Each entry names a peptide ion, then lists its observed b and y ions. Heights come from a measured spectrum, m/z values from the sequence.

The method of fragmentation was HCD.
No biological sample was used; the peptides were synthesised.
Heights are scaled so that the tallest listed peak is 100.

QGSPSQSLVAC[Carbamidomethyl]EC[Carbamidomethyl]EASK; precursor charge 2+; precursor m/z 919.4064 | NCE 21
mz[147.113]=6 "y1"
mz[186.087]=8 "b2"
mz[234.145]=11 "y2"
mz[273.119]=11 "b3"
mz[305.182]=7 "y3"
mz[594.255]=11 "y5"
mz[672.295]=7 "b7"
mz[723.298]=9 "y6"
mz[783.350]=75 "y14(2+)"
mz[785.379]=9 "b8"
mz[826.866]=28 "y15(2+)"
mz[883.328]=30 "y7"
mz[884.447]=15 "b9"
mz[954.366]=100 "y8"
mz[1053.434]=47 "y9"
mz[1166.518]=15 "y10"
mz[1253.550]=29 "y11"
mz[1381.609]=5 "y12"
mz[1565.693]=16 "y14"

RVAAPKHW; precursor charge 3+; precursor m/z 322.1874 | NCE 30
mz[205.097]=8 "y1"
mz[256.177]=34 "b2"
mz[284.156]=17 "y4(2+)"
mz[319.674]=2 "y5(2+)"
mz[327.214]=100 "b3"
mz[342.156]=51 "y2"
mz[380.732]=4 "b7(2+)"
mz[398.251]=32 "b4"
mz[470.251]=7 "y3"
mz[495.304]=5 "b5"
mz[567.304]=14 "y4"
mz[623.399]=24 "b6"

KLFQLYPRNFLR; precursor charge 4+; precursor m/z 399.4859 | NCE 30
mz[175.119]=6 "y1"
mz[242.186]=2 "b2"
mz[268.161]=2 "y6(3+)"
mz[288.203]=1 "y2"
mz[353.211]=2 "y5(2+)"
mz[389.255]=2 "b3"
mz[401.738]=100 "y6(2+)"
mz[483.269]=25 "y7(2+)"
mz[517.313]=5 "b4"
mz[539.811]=13 "y8(2+)"
mz[549.314]=2 "y4"
mz[630.397]=9 "b5"

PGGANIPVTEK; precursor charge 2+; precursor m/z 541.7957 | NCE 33
mz[147.113]=18 "y1"
mz[155.081]=24 "b2"
mz[212.103]=19 "b3"
mz[276.155]=10 "y2"
mz[283.140]=18 "b4"
mz[377.203]=30 "y3"
mz[397.183]=22 "b5"
mz[476.271]=4 "y4"
mz[510.267]=36 "b6"
mz[573.324]=100 "y5"
mz[607.320]=3 "b7"
mz[686.408]=10 "y6"
mz[706.388]=5 "b8"
mz[800.451]=13 "y7"
mz[807.436]=2 "b9"
mz[871.488]=4 "y8"
mz[928.510]=16 "y9"
mz[936.479]=2 "b10"
mz[985.531]=42 "y10"

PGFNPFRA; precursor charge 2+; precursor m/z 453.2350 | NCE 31
mz[155.081]=34 "b2"
mz[302.150]=13 "b3"
mz[416.193]=11 "b4"
mz[490.277]=51 "y4"
mz[604.320]=26 "y5"
mz[751.389]=25 "y6"
mz[808.410]=100 "y7"

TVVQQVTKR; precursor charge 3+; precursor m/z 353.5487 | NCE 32
mz[175.119]=48 "y1"
mz[201.123]=17 "b2"
mz[202.634]=2 "y3(2+)"
mz[252.169]=1 "y4(2+)"
mz[303.214]=12 "y2"
mz[316.198]=2 "y5(2+)"
mz[380.227]=5 "y6(2+)"
mz[404.262]=42 "y3"
mz[429.761]=7 "y7(2+)"
mz[479.296]=1 "y8(2+)"
mz[503.330]=46 "y4"
mz[631.389]=100 "y5"
mz[759.447]=36 "y6"
mz[858.516]=2 "y7"

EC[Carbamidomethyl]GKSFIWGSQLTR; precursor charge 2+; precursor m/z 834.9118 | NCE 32
mz[175.119]=9 "y1"
mz[276.167]=6 "y2"
mz[290.081]=12 "b2"
mz[347.102]=4 "b3"
mz[389.251]=4 "y3"
mz[475.197]=4 "b4"
mz[517.309]=4 "y4"
mz[562.229]=8 "b5"
mz[604.341]=8 "y5"
mz[661.363]=48 "y6"
mz[661.864]=6 "y11(2+)"
mz[690.375]=8 "y12(2+)"
mz[709.297]=6 "b6"
mz[770.390]=22 "y13(2+)"
mz[822.381]=4 "b7"
mz[847.442]=100 "y7"
mz[960.526]=44 "y8"
mz[1008.461]=2 "b8"
mz[1107.595]=40 "y9"
mz[1194.627]=83 "y10"
mz[1322.722]=4 "y11"
mz[1379.743]=15 "y12"

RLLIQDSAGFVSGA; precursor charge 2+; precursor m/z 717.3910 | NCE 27
mz[147.076]=17 "y2"
mz[234.108]=74 "y3"
mz[270.192]=3 "b2"
mz[333.177]=21 "y4"
mz[383.277]=8 "b3"
mz[413.743]=3 "b7(2+)"
mz[449.261]=4 "b8(2+)"
mz[477.772]=30 "b9(2+)"
mz[480.245]=4 "y5"
mz[496.361]=21 "b4"
mz[551.306]=31 "b10(2+)"
mz[600.840]=15 "b11(2+)"
mz[608.304]=2 "y7"
mz[624.419]=13 "b5"
mz[644.356]=27 "b12(2+)"
mz[672.867]=5 "b13(2+)"
mz[739.446]=13 "b6"
mz[826.478]=9 "b7"
mz[897.515]=23 "b8"
mz[954.537]=77 "b9"
mz[1101.605]=100 "b10"
mz[1200.674]=74 "b11"
mz[1287.706]=5 "b12"

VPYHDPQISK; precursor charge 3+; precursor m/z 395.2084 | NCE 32
mz[147.113]=28 "y1"
mz[197.128]=4 "b2"
mz[234.145]=50 "y2"
mz[249.129]=1 "b4(2+)"
mz[286.674]=15 "y5(2+)"
mz[347.229]=28 "y3"
mz[412.717]=53 "y7(2+)"
mz[475.287]=6 "y4"
mz[494.248]=21 "y8(2+)"
mz[542.775]=19 "y9(2+)"
mz[572.340]=100 "y5"
mz[612.278]=3 "b5"
mz[687.367]=22 "y6"
mz[824.426]=27 "y7"
mz[837.389]=1 "b7"
mz[987.489]=8 "y8"

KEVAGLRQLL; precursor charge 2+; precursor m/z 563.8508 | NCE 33
mz[132.102]=4 "y1"
mz[245.186]=2 "y2"
mz[258.145]=15 "b2"
mz[357.213]=17 "b3"
mz[373.245]=1 "y3"
mz[377.732]=2 "b7(2+)"
mz[428.250]=8 "b4"
mz[441.761]=8 "b8(2+)"
mz[485.272]=1 "b5"
mz[498.303]=13 "b9(2+)"
mz[529.346]=8 "y4"
mz[598.356]=2 "b6"
mz[642.430]=6 "y5"
mz[699.451]=45 "y6"
mz[754.457]=4 "b7"
mz[770.488]=77 "y7"
mz[869.557]=100 "y8"
mz[882.516]=2 "b8"
mz[998.599]=66 "y9"